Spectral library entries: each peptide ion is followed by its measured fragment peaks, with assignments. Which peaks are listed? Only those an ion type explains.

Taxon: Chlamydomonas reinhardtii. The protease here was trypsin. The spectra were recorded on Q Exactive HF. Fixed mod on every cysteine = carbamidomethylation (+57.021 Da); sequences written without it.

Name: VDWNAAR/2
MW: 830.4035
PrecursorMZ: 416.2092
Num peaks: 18
159.0918 8 Imm-W
175.1194 9 y1
187.1082 5 a2
197.0929 1 b2-H2O
215.1028 4 b2
229.1305 2 y2-NH3
246.1563 3 y2
274.1190 2 internal DW-CO
300.6480 5 y5-NH3 2+
302.1144 1 internal DW
317.1946 8 y3
372.1686 3 internal WNA
414.2113 6 y4-NH3
431.2366 28 y4
600.2906 8 y5-NH3
617.3156 100 y5
714.3286 8 y6-H2O
732.3416 90 y6
Confidence: very strong, 99%

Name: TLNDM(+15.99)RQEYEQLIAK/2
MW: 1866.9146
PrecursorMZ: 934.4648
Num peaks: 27
101.0715 1 Imm-Q
129.1024 3 y1-H2O
130.0868 2 y1-NH3
136.0758 1 Imm-Y
147.1127 4 y1
187.1444 7 a2
200.1393 2 y2-H2O
215.1390 4 b2
218.1503 13 y2
331.2336 10 y3
421.1707 3 internal QEY
444.3165 5 y4
502.7255 3 b8 2+
584.2522 2 b9 2+
648.7791 16 b10 2+
703.7955 7 b11-H2O 2+
712.8101 29 b11 2+
769.3546 9 b12 2+
902.4640 100 precursor-CH4SO 2+
1004.4394 22 b8
1167.5070 10 b9
1232.5492 45 b10-CH4SO
1296.5533 60 b10
1360.6073 69 b11-CH4SO
1424.6089 37 b11
1473.6853 64 b12-CH4SO
1586.7784 58 b13-CH4SO
Confidence: very strong, 99%

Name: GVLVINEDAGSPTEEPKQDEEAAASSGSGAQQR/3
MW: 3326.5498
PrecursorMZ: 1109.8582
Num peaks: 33
157.0974 1 b2
185.1652 1 internal VL-CO
213.1599 1 internal VL
270.1817 16 b3
341.2560 4 a4
369.2502 11 b4
457.1924 4 internal PTEE
482.3341 2 b5
559.2970 3 y5
646.3260 3 y6
703.3518 8 y7
727.3249 2 internal PKQDEE
790.3802 14 y8
877.4153 31 y9
908.9227 33 y18 2+
948.4517 39 y10
964.4351 5 y19-H2O 2+
1019.4851 33 y11
1090.5249 32 y12
1137.0186 65 y22 2+
1180.5291 8 y23 2+
1209.0448 31 y24 2+
1219.5669 15 y13
1244.5659 38 y25 2+
1302.0795 12 y26 2+
1348.6169 26 y14
1357.6012 9 y27-H2O 2+
1366.6000 18 y27 2+
1414.6064 17 y28-H2O 2+
1463.6375 34 y15
1480.1528 50 y29 2+
1591.6953 28 y16
1816.8469 100 y18
Confidence: very strong, 99%

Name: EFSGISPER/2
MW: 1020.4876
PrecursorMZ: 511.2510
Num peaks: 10
120.0811 4 Imm-F
175.1192 9 y1
249.1237 13 a2
259.1080 3 b2-H2O
384.1865 8 y3-NH3
401.2143 18 y3
488.2478 73 y4
601.3315 20 y5
658.3499 55 y6
745.3847 100 y7
Confidence: very strong, 99%